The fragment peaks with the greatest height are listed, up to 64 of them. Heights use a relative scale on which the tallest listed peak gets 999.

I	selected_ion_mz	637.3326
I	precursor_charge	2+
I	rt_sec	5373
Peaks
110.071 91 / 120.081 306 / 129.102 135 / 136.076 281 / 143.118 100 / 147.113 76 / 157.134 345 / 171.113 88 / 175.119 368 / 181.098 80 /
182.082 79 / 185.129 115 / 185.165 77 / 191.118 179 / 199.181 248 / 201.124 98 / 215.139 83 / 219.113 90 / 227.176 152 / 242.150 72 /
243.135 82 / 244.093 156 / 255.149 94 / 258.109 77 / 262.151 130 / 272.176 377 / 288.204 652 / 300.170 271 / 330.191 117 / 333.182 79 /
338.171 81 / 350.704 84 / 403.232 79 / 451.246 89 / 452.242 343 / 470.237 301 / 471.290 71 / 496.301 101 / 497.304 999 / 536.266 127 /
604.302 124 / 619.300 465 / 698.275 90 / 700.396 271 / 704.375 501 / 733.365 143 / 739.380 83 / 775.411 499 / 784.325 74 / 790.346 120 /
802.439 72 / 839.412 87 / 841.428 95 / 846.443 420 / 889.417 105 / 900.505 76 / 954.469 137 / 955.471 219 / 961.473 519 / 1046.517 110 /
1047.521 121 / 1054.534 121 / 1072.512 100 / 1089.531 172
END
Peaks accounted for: 175.119: y1 +R, 288.204: y2 +I, 403.232: y3 +D, 704.375: y6 +GML, 775.411: y7 +A, 846.443: y8 +A, 961.473: y9 +D, 1089.531: y10 +Q, 185.129: b2 +AL, 1072.512: y10-NH3, 536.266: y10-H2O^2, 157.134: a2, 258.109: internal DAA
Top hit: ALQDAAGMLDIR
Assignment confidence: 99%
Calculated mass: 1272.6496 Da; Precursor error: +0.8 ppm; Share of listed intensity explained: 33%; Taxon: Mycobacterium tuberculosis; Measured neutral mass: 1272.651 Da; Order taken from the database: A1-L2, G7-L9

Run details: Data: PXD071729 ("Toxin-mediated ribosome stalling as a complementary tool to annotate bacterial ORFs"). Organism(s): Mycobacterium tuberculosis H37Rv. Cleaved with trypsin. Analysis was carried out on Orbitrap Eclipse.